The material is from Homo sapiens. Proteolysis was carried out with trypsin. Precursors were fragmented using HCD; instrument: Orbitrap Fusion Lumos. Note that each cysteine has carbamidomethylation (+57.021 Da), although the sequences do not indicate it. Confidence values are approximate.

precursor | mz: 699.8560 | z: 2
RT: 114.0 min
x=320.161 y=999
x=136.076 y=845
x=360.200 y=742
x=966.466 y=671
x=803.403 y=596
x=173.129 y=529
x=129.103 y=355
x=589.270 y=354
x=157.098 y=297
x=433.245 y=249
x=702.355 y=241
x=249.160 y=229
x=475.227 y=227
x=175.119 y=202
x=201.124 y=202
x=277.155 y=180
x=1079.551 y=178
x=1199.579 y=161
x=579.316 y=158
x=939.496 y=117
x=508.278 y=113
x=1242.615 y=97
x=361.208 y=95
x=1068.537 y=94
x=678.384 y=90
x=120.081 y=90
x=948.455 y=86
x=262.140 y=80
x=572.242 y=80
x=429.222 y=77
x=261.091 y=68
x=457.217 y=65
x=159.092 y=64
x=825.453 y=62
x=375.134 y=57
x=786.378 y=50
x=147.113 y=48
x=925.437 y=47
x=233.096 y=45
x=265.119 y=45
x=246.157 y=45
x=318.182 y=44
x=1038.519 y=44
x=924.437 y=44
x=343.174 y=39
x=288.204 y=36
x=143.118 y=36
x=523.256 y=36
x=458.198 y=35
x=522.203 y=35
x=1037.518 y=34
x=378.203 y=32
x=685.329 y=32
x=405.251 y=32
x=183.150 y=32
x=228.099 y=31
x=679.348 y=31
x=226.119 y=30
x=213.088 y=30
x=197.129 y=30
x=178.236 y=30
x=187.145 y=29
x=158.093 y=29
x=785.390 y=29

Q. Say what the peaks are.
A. y(1) 175.119 | y(2) 246.157 | y(3) 360.200 | y(4) 475.227 | y(5) 589.270 | y(6) 702.355 | y(7) 803.403 | y(8) 966.466 | y(9) 1079.551 | y(10) 1242.615 | b(1) 157.098 | b(2) 320.161 | b(3) 433.245 | y(1)-NH3 158.093 | y(3)-NH3 343.174 | y(4)-H2O 457.217 | y(4)-NH3 458.198 | y(5)-NH3 572.242 | y(6)-NH3 685.329 | y(7)-H2O 785.390 | y(7)-NH3 786.378 | y(8)-H2O 948.455 | b(5)-H2O 679.348 | a(1) 129.103 | a(3) 405.251 | int(YL-CO) 249.160 | int(YT) 265.119 | int(YL) 277.155 | int(LYT) 378.203 | immonium Y 136.076

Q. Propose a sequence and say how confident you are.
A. (+43.01)-IYLYTLNDNAR - 0.90

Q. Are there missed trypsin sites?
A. Missed sites: 0.

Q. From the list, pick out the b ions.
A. b1, b2 and b3.

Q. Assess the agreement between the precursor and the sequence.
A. Referenced to the computed m/z of 699.8542, the error is +2.5 ppm.

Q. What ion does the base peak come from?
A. m/z 320.161: b(2), the first 2 residues (IY), charge 1+.